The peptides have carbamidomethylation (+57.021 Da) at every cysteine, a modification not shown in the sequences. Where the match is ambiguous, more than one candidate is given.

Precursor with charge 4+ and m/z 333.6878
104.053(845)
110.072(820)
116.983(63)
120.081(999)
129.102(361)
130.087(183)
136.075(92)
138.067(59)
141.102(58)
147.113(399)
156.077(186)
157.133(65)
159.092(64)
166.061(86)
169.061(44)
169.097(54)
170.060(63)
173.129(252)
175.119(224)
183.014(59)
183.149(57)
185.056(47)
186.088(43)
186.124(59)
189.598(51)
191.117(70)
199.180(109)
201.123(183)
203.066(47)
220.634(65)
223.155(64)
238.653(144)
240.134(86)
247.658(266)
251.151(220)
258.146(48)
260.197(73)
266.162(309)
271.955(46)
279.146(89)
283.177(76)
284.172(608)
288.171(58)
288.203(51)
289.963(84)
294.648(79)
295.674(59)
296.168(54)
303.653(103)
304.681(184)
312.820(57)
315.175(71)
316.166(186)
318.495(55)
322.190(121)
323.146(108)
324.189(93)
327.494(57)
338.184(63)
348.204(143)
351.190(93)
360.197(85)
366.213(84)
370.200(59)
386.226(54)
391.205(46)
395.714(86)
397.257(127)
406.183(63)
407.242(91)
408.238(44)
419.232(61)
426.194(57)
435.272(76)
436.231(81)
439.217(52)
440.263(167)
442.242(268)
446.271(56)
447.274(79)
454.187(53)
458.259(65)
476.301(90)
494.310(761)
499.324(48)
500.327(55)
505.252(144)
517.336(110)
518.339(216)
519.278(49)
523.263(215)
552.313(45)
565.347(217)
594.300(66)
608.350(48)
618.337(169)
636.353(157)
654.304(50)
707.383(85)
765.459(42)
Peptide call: MGQHISLAPIHK (confidence 0.99)
Formula: C59H98N18O15S | Calculated mass: 1330.7180 Da | Cleavages seen: 8 of 11 | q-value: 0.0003 | Protein match: CDK-activating kinase assembly factor MAT1 (MNAT1, P51948) | Protein's organism: Homo sapiens | Residues whose order the peaks leave open: M1-H4
Labelled peaks: 147.113 -> y1, 284.172 -> y2, 397.257 -> y3, 494.310 -> y4, 247.658 -> y4 2+, 565.347 -> y5, 283.177 -> y5 2+, 765.459 -> y7, 454.187 -> b4, 654.304 -> b6, 129.102 -> y1-H2O, 130.087 -> y1-NH3, 266.162 -> y2-H2O, 476.301 -> y4-H2O, 426.194 -> a4, 323.146 -> internal GQH, 338.184 -> internal HIS, 348.204 -> internal PIH, 436.231 -> internal GQHI, 104.053 -> immonium M, 110.072 -> immonium H

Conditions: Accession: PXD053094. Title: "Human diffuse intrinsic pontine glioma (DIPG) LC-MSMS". Species sampled: Homo sapiens. Recorded for this sample: material: anti-Flag immunoprecipitate from whole-cell lysate; extract: Flag affinity pull-down, SDS-PAGE gel bands. Protease: trypsin. Mass spectrometer Q Exactive HF, fragmentation HCD.